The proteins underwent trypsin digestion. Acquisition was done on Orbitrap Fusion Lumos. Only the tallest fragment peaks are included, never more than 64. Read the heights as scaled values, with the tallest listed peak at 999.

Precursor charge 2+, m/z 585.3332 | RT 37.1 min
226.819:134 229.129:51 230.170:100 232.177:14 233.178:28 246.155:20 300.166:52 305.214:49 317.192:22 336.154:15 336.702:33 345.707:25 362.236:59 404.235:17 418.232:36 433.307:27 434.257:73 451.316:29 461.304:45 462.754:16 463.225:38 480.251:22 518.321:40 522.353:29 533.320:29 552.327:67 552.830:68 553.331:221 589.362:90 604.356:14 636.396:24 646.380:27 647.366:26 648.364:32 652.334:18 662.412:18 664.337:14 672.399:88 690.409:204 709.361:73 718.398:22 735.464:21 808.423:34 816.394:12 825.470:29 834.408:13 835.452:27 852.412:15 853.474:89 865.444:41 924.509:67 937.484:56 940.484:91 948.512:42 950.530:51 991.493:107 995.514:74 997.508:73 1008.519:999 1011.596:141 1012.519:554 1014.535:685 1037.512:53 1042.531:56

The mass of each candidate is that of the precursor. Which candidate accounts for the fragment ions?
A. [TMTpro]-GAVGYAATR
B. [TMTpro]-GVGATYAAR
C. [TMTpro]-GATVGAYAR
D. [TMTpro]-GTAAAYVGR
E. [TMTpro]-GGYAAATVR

Answer B: [TMTpro]-GVGATYAAR. b and y ions matched: 3 for A, 13 for B, 6 for C, 2 for D and 2 for E.

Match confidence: near certain
Fragment annotation: y(2) 246.155, y(3) 317.192, y(4) 480.251, y(6) 652.334, y(7) 709.361, y(8) 808.423, b(1) 362.236, b(2) 461.304, b(3) 518.321, b(4) 589.362, b(5) 690.409, b(6) 853.474, b(7) 924.509, y(2)-NH3 229.129, y(3)-NH3 300.166, y(4)-NH3 463.225, b(5)-H2O 672.399, b(6)-H2O 835.452, a(2) 433.307, a(5) 662.412, intact tag 305.214